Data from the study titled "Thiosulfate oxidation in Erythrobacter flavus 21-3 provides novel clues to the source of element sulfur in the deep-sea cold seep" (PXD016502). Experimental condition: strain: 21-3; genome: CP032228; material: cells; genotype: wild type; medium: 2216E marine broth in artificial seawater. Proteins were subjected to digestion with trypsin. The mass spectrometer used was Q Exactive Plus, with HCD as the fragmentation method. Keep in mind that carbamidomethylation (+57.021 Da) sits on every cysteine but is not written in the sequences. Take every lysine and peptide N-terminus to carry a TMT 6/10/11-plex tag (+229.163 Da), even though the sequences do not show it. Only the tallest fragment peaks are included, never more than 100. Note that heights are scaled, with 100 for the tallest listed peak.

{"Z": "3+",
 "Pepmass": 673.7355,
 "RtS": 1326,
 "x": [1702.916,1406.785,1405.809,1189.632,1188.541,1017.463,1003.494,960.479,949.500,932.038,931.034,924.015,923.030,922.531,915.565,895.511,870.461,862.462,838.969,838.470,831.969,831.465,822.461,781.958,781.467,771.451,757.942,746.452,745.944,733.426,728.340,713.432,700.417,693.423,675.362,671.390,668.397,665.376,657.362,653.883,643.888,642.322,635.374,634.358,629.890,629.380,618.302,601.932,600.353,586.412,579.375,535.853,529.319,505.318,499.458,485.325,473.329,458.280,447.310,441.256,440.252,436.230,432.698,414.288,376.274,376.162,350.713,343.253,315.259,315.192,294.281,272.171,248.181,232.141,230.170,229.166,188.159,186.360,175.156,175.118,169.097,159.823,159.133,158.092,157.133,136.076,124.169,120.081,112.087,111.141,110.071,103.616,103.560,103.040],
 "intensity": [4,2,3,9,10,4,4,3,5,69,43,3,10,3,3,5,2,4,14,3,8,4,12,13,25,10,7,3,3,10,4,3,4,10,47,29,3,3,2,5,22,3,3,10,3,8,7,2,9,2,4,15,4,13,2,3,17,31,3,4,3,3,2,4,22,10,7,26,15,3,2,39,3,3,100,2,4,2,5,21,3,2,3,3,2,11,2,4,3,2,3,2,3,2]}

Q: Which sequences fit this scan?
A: IDAALKSEVEEK [0.99]

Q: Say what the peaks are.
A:
376.274	y1
505.318	y2
634.358	y3
733.426	y4
862.462	y5
949.500	y6
653.883	y7(2+)
745.944	y9(2+)
781.467	y10(2+)
838.969	y11(2+)
343.253	b1
458.280	b2
529.319	b3
600.353	b4
713.432	b5
535.853	b6(2+)
643.888	b8(2+)
693.423	b9(2+)
757.942	b10(2+)
822.461	b11(2+)
635.374	b8-NH3(2+)
315.259	a1
230.170	tag ion
746.452	y9(2+) M+1

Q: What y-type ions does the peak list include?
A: y1, y2, y3, y4, y5, y6, y7, y9, y10 and y11.

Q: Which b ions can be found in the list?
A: b1, b2, b3, b4, b5, b6, b8, b9, b10 and b11.

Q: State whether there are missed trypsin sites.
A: 1 in total, after K6.